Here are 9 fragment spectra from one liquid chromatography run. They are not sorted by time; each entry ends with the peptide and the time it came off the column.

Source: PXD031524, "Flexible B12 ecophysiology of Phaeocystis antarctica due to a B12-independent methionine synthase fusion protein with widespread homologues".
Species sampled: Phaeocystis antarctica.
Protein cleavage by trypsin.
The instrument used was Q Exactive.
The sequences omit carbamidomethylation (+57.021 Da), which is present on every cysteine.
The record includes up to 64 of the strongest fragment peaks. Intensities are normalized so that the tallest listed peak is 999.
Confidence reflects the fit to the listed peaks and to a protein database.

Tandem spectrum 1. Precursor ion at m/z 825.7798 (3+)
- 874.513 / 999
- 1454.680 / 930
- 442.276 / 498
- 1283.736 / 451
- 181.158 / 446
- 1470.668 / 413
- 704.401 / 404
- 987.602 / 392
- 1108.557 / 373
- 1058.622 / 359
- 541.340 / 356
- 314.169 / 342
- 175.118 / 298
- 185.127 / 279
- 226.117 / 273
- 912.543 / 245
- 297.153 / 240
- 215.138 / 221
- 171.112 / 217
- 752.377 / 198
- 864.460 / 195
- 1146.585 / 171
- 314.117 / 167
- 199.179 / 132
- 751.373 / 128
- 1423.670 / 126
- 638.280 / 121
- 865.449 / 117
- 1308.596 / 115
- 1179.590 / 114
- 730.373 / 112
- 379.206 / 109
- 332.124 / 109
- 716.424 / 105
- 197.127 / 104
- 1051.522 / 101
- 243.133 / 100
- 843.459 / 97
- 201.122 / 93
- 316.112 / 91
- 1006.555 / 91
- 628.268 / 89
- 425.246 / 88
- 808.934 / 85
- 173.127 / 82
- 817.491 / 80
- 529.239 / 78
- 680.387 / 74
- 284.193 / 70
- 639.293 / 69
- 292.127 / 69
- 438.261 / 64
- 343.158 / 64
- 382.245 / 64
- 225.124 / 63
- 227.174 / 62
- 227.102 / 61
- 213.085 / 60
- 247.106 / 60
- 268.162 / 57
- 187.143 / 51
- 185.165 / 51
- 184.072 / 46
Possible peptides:
  IAELGYTLPSM(ox)PQALGLYVPAVR, very strong, 99%
Peak assignments: 175.118 is y_1 | 442.276 is y_4 | 541.340 is y_5 | 704.401 is y_6 | 817.491 is y_7 | 874.513 is y_8 | 987.602 is y_9 | 1058.622 is y_10 | 1283.736 is y_12 | 864.460 is y_16^2 | 185.127 is b_2 | 314.169 is b_3 | 425.246 is y_4-17 | 730.373 is b_7-18 | 843.459 is b_8-18 | 268.162 is int(VPA) | 284.193 is int(LGL) | 297.153 is int(PQA) | 314.117 is int(PSM(ox)-18) | 332.124 is int(PSM(ox)) | 628.268 is int(PSM(ox)PQA)
RT (min): 101.8

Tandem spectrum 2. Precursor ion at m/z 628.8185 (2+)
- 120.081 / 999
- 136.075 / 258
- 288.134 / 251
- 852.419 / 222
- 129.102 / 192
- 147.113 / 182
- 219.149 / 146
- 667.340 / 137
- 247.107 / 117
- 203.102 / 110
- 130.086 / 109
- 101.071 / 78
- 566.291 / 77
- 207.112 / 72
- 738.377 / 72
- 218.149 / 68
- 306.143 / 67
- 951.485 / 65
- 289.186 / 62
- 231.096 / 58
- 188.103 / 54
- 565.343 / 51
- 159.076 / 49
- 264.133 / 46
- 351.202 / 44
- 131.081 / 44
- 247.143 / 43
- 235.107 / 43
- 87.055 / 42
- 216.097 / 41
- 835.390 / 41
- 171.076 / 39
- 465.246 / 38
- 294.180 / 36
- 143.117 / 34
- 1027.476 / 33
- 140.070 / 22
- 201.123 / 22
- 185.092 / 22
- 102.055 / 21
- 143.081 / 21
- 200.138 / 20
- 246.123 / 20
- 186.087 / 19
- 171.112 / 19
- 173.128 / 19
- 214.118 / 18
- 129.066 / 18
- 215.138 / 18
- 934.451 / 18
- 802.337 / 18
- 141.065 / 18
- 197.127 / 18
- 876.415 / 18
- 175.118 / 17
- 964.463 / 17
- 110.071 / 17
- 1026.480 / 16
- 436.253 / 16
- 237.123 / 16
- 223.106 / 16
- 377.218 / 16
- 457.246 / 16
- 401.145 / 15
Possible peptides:
  ASFVNATTNGFK, very strong, 99%
Peak assignments: 147.113 is y_1 | 294.180 is y_2 | 351.202 is y_3 | 465.246 is y_4 | 566.291 is y_5 | 667.340 is y_6 | 738.377 is y_7 | 852.419 is y_8 | 951.485 is y_9 | 159.076 is b_2 | 306.143 is b_3 | 129.102 is y_1-18 | 130.086 is y_1-17 | 835.390 is y_8-17 | 141.065 is b_2-18 | 288.134 is b_3-18 | 131.081 is a_2 | 185.092 is int(TT-18) | 186.087 is int(NA) | 188.103 is int(TN-28) | 203.102 is int(TT) | 207.112 is int(SF-28) | 214.118 is int(VN) | 216.097 is int(TN) | 219.149 is int(FV-28) | 235.107 is int(SF) | 247.143 is int(FV) | 87.055 is imm(N) | 120.081 is imm(F)
RT (min): 47.1

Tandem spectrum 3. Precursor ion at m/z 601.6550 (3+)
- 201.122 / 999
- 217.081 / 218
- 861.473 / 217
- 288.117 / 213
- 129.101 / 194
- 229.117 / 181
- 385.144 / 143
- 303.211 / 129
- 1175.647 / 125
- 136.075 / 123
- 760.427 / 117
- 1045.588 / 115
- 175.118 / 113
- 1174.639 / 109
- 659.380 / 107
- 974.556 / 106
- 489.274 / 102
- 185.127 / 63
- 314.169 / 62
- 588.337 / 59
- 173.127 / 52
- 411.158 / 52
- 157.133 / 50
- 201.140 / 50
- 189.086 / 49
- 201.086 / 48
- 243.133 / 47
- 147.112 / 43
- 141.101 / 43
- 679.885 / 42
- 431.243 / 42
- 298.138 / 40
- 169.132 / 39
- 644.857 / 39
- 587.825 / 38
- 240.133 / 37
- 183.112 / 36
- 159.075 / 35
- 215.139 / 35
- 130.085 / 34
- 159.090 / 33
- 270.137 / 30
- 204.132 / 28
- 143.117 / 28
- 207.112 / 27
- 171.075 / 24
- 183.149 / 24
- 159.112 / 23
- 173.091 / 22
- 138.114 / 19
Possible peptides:
  DLSEAIEALTTAVADRK, very strong, 99%
Peak assignments: 147.112 is y_1 | 303.211 is y_2 | 489.274 is y_4 | 588.337 is y_5 | 659.380 is y_6 | 760.427 is y_7 | 861.473 is y_8 | 431.243 is y_8^2 | 974.556 is y_9 | 1045.588 is y_10 | 1174.639 is y_11 | 587.825 is y_11^2 | 679.885 is y_13^2 | 229.117 is b_2 | 129.101 is y_1-18 | 130.085 is y_1-17 | 298.138 is b_3-18 | 201.122 is a_2 | 157.133 is int(AI-28) | 173.091 is int(TA) | 185.127 is int(AI) | 189.086 is int(SE-28) | 201.086 is int(EA) | 215.139 is int(LT) | 217.081 is int(SE) | 243.133 is int(IE) | 288.117 is int(SEA) | 314.169 is int(EAI) | 1175.647 is y_11+i
RT (min): 108.0

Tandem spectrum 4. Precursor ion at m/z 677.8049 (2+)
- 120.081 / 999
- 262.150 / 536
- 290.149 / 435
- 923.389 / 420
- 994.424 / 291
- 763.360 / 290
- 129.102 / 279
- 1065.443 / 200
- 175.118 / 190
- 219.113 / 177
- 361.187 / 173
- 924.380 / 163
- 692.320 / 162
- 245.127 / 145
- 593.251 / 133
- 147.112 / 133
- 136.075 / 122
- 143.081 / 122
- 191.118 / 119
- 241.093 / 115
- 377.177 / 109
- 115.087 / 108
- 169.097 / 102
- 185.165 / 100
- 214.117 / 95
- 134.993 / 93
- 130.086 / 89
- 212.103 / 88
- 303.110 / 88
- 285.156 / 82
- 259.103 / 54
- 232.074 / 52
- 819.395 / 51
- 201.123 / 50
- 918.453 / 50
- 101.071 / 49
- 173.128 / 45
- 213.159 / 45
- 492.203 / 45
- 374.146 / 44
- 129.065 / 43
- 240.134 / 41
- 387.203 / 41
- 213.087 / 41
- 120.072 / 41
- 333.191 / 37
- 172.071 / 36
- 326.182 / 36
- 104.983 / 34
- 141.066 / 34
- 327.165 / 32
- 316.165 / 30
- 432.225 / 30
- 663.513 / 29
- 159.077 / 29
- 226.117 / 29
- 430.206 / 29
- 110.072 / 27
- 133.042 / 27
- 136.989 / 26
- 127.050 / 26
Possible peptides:
  AAFAACAVTDDSR, very strong, 99%
Peak assignments: 175.118 is y_1 | 262.150 is y_2 | 377.177 is y_3 | 492.203 is y_4 | 593.251 is y_5 | 692.320 is y_6 | 763.360 is y_7 | 923.389 is y_8 | 994.424 is y_9 | 143.081 is b_2 | 290.149 is b_3 | 361.187 is b_4 | 432.225 is b_5 | 245.127 is y_2-17 | 115.087 is a_2 | 333.191 is a_4 | 173.128 is int(VT-28) | 191.118 is int(AF-28) | 201.123 is int(VT) | 219.113 is int(AF) | 232.074 is int(AC) | 303.110 is int(AAC) | 374.146 is int(AACA) | 120.081 is imm(F) | 133.042 is imm(C(cam))
RT (min): 35.3

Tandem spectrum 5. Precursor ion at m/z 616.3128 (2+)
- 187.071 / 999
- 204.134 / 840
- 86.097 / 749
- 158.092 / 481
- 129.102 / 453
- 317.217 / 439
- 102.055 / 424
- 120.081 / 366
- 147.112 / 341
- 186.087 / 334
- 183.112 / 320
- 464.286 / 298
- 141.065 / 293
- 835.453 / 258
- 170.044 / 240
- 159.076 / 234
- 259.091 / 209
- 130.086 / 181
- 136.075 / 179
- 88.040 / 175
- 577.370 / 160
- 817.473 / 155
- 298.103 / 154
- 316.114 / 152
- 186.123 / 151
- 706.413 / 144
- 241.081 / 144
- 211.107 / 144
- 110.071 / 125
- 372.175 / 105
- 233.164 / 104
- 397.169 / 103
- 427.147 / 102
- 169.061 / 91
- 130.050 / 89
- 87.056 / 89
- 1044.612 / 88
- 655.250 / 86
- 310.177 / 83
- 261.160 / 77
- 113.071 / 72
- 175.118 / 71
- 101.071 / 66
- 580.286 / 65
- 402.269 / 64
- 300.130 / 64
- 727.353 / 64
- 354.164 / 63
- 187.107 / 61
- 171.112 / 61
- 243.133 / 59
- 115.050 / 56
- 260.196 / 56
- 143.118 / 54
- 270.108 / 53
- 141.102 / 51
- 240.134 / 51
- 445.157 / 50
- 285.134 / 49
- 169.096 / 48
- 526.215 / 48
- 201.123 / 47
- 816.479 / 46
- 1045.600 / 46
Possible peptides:
  (pyro)-QVGEEELFLGK, very strong, 99%
Peak assignments: 147.112 is y_1 | 204.134 is y_2 | 317.217 is y_3 | 464.286 is y_4 | 577.370 is y_5 | 706.413 is y_6 | 835.453 is y_7 | 211.107 is b_2 | 397.169 is b_4 | 526.215 is b_5 | 655.250 is b_6 | 129.102 is y_1-18 | 130.086 is y_1-17 | 186.123 is y_2-18 | 187.107 is y_2-17 | 183.112 is a_2 | 240.134 is a_3 | 298.103 is int(GEE-18) | 316.114 is int(GEE) | 354.164 is int(EEL-18) | 372.175 is int(EEL) | 445.157 is int(GEEE) | 86.097 is imm(L/I) | 101.071 is imm(Q) | 102.055 is imm(E) | 120.081 is imm(F)
RT (min): 80.5

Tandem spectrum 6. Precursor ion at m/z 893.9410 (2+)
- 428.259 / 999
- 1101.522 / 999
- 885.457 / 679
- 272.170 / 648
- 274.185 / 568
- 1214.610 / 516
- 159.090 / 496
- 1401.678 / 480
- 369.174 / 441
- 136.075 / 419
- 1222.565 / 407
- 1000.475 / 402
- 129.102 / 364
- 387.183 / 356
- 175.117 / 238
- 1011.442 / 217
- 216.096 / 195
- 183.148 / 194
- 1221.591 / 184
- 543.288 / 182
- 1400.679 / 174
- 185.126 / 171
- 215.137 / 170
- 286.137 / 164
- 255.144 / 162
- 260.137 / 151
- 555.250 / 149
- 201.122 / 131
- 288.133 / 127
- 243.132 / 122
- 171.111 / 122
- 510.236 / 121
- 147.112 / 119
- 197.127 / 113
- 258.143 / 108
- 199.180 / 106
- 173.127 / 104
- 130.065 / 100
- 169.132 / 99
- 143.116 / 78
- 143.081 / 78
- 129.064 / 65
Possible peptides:
  DGLTWLTDGWVDGVPR, very strong, 99%
Peak assignments: 175.117 is y_1 | 272.170 is y_2 | 428.259 is y_4 | 543.288 is y_5 | 885.457 is y_8 | 1000.475 is y_9 | 1101.522 is y_10 | 1214.610 is y_11 | 1400.679 is y_12 | 286.137 is b_3 | 387.183 is b_4 | 255.144 is y_2-17 | 369.174 is b_4-18 | 555.250 is b_5-18 | 258.143 is a_3 | 143.116 is int(GL-28) | 169.132 is int(VP-28) | 171.111 is int(GL) | 197.127 is int(VP) | 215.137 is int(LT) | 260.137 is int(TW-28) | 288.133 is int(TW) | 159.090 is imm(W)
RT (min): 106.1

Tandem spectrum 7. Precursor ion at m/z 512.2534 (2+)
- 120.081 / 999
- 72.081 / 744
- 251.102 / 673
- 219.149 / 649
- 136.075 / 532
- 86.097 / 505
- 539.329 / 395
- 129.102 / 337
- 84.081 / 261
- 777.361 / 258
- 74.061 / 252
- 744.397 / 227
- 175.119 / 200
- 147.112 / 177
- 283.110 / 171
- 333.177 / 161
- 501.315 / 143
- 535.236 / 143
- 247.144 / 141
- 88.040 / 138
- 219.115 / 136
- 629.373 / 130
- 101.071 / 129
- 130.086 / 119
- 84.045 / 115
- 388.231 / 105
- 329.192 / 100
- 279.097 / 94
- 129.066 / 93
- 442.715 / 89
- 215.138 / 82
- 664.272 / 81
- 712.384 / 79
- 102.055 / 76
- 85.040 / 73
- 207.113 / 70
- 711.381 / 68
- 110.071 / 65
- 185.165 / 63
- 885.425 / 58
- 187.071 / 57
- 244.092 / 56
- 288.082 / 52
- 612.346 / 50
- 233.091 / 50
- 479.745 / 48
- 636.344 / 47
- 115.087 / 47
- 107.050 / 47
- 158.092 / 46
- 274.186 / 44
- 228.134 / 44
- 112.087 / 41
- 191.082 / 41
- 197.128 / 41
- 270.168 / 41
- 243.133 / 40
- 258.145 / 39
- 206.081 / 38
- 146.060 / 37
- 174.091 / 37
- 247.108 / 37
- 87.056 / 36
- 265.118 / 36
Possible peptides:
  FVLESDGEK, very strong, 98%
Peak assignments: 147.112 is y_1 | 333.177 is y_3 | 535.236 is y_5 | 664.272 is y_6 | 777.361 is y_7 | 247.144 is b_2 | 129.102 is y_1-18 | 130.086 is y_1-17 | 258.145 is y_2-18 | 219.149 is a_2 | 187.071 is int(GE) | 215.138 is int(LE-28) | 243.133 is int(LE) | 72.081 is imm(V) | 84.045 is imm(E-18) | 84.081 is imm(K-17) | 86.097 is imm(L/I) | 88.040 is imm(D) | 102.055 is imm(E) | 120.081 is imm(F)
RT (min): 33.4

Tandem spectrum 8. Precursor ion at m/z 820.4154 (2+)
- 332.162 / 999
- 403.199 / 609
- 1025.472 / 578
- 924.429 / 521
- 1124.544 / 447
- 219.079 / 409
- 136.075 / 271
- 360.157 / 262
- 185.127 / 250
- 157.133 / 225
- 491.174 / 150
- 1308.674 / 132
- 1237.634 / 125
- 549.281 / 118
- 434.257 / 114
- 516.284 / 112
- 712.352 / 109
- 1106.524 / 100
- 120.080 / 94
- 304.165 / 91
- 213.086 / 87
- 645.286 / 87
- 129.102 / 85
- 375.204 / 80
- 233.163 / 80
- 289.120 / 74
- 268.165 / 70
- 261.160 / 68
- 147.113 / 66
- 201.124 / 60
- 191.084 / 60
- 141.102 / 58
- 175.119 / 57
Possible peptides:
  AIM(ox)ALVTPDYDTVSK, very strong, 99%
Peak assignments: 147.113 is y_1 | 434.257 is y_4 | 549.281 is y_5 | 712.352 is y_6 | 924.429 is y_8 | 1025.472 is y_9 | 1124.544 is y_10 | 1237.634 is y_11 | 1308.674 is y_12 | 185.127 is b_2 | 332.162 is b_3 | 403.199 is b_4 | 516.284 is b_5 | 129.102 is y_1-18 | 1106.524 is y_10-18 | 268.165 is b_3-64 | 157.133 is a_2 | 304.165 is a_3 | 375.204 is a_4 | 191.084 is int(M(ox)A-28) | 201.124 is int(VT) | 213.086 is int(PD) | 219.079 is int(M(ox)A) | 491.174 is int(PDYD) | 136.075 is imm(Y)
RT (min): 58.2

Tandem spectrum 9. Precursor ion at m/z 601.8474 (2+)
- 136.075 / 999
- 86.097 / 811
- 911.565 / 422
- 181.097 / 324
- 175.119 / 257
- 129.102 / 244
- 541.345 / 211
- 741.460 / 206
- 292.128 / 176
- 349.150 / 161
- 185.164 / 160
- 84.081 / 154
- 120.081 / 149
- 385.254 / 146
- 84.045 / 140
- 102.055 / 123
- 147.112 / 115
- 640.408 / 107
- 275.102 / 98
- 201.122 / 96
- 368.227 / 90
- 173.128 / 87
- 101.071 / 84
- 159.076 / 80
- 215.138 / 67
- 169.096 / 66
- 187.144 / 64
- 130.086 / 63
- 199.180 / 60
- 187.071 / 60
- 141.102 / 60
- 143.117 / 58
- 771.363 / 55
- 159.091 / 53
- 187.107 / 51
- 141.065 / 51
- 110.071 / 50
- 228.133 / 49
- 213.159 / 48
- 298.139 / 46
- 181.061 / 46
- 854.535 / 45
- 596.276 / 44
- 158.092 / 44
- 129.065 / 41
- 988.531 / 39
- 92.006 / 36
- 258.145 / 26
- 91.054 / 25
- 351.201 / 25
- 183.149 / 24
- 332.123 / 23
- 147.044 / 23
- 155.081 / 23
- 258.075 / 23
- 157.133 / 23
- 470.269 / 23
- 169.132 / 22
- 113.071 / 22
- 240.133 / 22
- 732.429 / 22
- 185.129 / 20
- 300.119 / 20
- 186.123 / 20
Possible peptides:
  YQGLTVGVPLR, very strong, 99%
Peak assignments: 175.119 is y_1 | 385.254 is y_3 | 541.345 is y_5 | 640.408 is y_6 | 741.460 is y_7 | 854.535 is y_8 | 911.565 is y_9 | 292.128 is b_2 | 349.150 is b_3 | 158.092 is y_1-17 | 368.227 is y_3-17 | 275.102 is b_2-17 | 332.123 is b_3-17 | 173.128 is int(TV-28) | 187.144 is int(LT-28) | 201.122 is int(TV) | 215.138 is int(LT) | 240.133 is int(TVG-18) | 258.145 is int(TVG) | 84.045 is imm(Q-17) | 86.097 is imm(L/I) | 101.071 is imm(Q) | 136.075 is imm(Y)
RT (min): 64.8